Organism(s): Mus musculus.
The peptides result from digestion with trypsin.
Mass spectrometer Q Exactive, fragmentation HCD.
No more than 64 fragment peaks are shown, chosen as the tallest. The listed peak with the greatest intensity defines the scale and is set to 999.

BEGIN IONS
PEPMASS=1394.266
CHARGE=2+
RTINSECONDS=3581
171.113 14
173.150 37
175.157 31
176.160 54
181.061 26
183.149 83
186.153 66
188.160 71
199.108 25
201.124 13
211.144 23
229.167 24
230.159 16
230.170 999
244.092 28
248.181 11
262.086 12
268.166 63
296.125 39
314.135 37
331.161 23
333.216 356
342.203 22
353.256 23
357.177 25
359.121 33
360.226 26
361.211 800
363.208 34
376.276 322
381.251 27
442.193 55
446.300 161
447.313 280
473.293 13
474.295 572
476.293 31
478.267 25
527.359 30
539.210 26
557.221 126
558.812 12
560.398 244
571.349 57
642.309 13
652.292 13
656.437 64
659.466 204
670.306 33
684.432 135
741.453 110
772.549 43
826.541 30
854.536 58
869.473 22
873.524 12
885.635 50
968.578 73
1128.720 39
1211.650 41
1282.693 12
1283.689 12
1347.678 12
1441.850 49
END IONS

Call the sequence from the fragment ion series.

With m/z 1394.266 and charge 2+, the precursor has a neutral mass of 2786.517 Da.

The y series is read from the C-terminus and starts from water plus a proton (19.018):
y1 376.276: +357.258 = K(+229.16)
y2 447.313: +71.037 = A
y3 560.398: +113.085 = L/I
y4 659.466: +99.068 = V
y5 772.549: +113.083 = L/I
y6 885.635: +113.086 = L/I
y8 1128.720: +243.085 = a gap (could be D + Q, or E + N, or G + W, in either order)
y ion 1441.850: +313.130 = a gap, not read here
From the final y ion to the whole peptide (MH+): 1345.67 = a gap, not read here

b series from the N-terminal end, starting value H+ (1.007):
b1 361.211: +360.204 = M with the terminal +229.16
b2 474.295: +113.084 = L/I
b3 571.349: +97.054 = P
b4 684.432: +113.083 = L/I
b5 741.453: +57.021 = G
b6 854.536: +113.083 = L/I
b7 968.578: +114.042 = N

Given the precursor mass, the b ion at 968.578 and the y ion at 1441.850 break bonds that are 378.10 apart: a gap, not read here

Combined: [TMT6plex]-MLPLGLN[gap 378.10][gap 313.130][gap 243.085]LLVLAK[TMT6plex]. These steps give only the mass of each gap. Any L could be I.

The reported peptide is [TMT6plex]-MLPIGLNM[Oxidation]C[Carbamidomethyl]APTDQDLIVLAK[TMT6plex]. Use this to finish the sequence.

378.10 Da is M[Oxidation]C[Carbamidomethyl]A, whose residues add up to 378.103.
313.130 Da is PTD, whose residues add up to 313.127.
243.085 Da is QD, whose residues add up to 243.086.
Peptide mass: 2786.515 Da (calculated).

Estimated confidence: almost certain, 99%
Assigned peaks:
y1 376.276
y2 447.313
y3 560.398
y4 659.466
y5 772.549
y6 885.635
y8 1128.720
y11 1441.850
b1 361.211
b2 474.295
b3 571.349
b4 684.432
b5 741.453
b6 854.536
b7 968.578
b9-CH4SO 1211.650
b10-CH4SO 1282.693
a1 333.216
a2 446.300
a4 656.437
a6 826.541
internal IG 171.113
internal LP-CO 183.149
internal PT 199.108
internal LP 211.144
internal DQ 244.092
internal NM[Oxidation] 262.086
internal PIG 268.166
internal PTD-H2O 296.125
internal PTD 314.135
internal DLI 342.203
internal QDL 357.177
internal DQD 359.121
internal LPIG 381.251
internal PTDQ 442.193
internal PTDQD 557.221
internal PTDQDL 670.306
intact tag 230.170
b10-CH4SO M+1 1283.689